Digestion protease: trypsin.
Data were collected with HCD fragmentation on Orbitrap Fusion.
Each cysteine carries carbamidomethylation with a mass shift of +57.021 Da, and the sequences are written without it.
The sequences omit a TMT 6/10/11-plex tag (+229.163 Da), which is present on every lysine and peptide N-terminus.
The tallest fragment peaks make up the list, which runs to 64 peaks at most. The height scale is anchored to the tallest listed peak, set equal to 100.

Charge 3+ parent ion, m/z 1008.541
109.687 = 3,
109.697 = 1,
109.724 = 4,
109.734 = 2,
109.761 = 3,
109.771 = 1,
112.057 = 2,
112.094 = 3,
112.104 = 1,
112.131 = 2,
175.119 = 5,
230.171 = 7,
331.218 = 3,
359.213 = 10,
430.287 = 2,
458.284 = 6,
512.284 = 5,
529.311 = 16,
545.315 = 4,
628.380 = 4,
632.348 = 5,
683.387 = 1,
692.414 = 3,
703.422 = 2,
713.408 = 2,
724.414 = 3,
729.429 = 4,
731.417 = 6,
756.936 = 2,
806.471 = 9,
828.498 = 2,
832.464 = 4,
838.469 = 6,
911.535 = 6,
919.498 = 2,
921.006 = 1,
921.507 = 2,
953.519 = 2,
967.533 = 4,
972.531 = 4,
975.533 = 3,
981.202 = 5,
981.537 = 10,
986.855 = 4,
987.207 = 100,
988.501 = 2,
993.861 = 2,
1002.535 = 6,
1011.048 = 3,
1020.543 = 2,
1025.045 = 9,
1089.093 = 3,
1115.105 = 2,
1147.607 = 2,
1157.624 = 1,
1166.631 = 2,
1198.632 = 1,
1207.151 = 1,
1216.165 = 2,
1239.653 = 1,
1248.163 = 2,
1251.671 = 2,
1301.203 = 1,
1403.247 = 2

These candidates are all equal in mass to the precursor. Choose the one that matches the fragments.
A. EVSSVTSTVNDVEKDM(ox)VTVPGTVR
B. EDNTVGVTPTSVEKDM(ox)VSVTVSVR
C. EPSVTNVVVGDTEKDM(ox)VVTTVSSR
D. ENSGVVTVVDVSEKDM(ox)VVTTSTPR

Select A (EVSSVTSTVNDVEKDM(ox)VTVPGTVR).

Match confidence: 99%
Peak labels: {"987.207": "p-64^3", "529.311": "y5", "359.213": "b1", "1025.045": "b15^2", "806.471": "y13-64^2", "230.171": "tag ion", "838.469": "y13^2", "731.417": "b5", "458.284": "b2", "1002.535": "y16^2", "911.535": "y9-64", "175.119": "y1", "512.284": "y5-17", "632.348": "b4", "628.380": "y6", "729.429": "y7", "545.315": "b3", "967.533": "b14^2", "832.464": "b6", "692.414": "y11-64^2", "975.533": "y9", "724.414": "y11^2", "331.218": "a1", "713.408": "b5-18", "430.287": "a2", "828.498": "y8", "703.422": "a5", "1248.163": "b19^2", "919.498": "b7", "1020.543": "b8", "1239.653": "b19-17^2", "1198.632": "b18^2"}